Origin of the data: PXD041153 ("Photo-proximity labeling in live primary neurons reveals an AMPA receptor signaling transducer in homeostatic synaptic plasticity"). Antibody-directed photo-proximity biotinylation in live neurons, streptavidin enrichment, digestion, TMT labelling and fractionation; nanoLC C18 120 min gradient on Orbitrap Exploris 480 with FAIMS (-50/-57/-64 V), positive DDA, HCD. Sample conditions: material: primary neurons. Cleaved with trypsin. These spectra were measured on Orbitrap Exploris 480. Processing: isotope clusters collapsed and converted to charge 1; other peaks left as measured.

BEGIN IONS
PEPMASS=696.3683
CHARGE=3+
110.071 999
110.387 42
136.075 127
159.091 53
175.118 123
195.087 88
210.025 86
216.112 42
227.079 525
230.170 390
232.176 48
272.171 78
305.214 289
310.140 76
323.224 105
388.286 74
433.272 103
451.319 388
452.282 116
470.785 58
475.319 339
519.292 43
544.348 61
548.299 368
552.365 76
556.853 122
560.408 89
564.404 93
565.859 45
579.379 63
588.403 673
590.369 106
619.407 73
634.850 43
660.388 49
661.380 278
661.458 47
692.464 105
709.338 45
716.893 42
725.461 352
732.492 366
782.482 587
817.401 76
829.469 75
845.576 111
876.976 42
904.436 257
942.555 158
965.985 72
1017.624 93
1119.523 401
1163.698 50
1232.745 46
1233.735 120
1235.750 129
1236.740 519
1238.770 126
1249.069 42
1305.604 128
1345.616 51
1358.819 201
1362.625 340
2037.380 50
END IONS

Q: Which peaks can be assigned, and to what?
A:
y1 175.118
y2 272.171
y7 817.401
y8 904.436
y10 1119.523
y11 1305.604
y12 1362.625
b2 475.319
b3 588.403
b4 725.461
b5 782.482
b7-H2O²⁺ 519.292
a3 560.408
int HG 195.087
imm. H 110.071
imm. W 159.091
intact tag 305.214

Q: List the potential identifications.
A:
1. (tmtpro)-GLLHGWSQSSTEEVPR (prob. 99%)